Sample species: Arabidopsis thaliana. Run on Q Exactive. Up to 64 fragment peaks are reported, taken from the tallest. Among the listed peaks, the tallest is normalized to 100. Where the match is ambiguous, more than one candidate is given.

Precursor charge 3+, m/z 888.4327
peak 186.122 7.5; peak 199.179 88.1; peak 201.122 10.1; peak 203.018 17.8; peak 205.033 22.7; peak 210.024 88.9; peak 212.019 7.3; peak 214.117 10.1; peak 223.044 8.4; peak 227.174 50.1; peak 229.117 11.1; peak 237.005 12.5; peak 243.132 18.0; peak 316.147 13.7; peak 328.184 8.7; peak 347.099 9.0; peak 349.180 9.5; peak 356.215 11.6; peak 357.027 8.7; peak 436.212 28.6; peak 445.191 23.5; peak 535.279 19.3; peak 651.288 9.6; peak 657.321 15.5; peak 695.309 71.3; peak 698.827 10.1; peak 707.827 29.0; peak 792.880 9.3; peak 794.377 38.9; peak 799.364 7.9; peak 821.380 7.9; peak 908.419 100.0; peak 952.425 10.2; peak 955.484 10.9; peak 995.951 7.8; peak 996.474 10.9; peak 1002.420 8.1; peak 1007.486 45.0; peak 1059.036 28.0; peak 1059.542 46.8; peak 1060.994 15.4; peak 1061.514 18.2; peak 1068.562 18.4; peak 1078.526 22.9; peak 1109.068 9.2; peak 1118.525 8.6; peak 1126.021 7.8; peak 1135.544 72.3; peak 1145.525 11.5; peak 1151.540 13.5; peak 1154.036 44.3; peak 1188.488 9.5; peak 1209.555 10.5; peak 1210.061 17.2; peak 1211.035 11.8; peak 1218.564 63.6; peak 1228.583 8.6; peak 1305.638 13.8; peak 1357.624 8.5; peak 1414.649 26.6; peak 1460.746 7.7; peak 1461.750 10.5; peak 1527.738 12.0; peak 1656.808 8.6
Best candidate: LLEGEEQRLCEGVEAVNVC[Carbamidomethyl]VSSSR, probability 99%
Calculated mass: 2662.2691 Da
Error: +2.7 ppm
Matched intensity: 43%
Neutral mass: 2662.276 Da
Residues the ladder does not order: E5-R8, C10-G12, V13-E14, S22-R24
Annotated peaks:
186.122: VN-CO internal
199.179: a2
201.122: VE-CO internal
214.117: VN internal
227.174: b2
229.117: VE internal
243.132: LE internal
349.180: y3
356.215: b3
436.212: y4
535.279: y5
695.309: y6
794.377: y7
908.419: y8
955.484: b8
1007.486: y9
1068.562: b9
1078.526: y10
1126.021: y20^2
1145.525: y21-H2O^2
1357.624: b12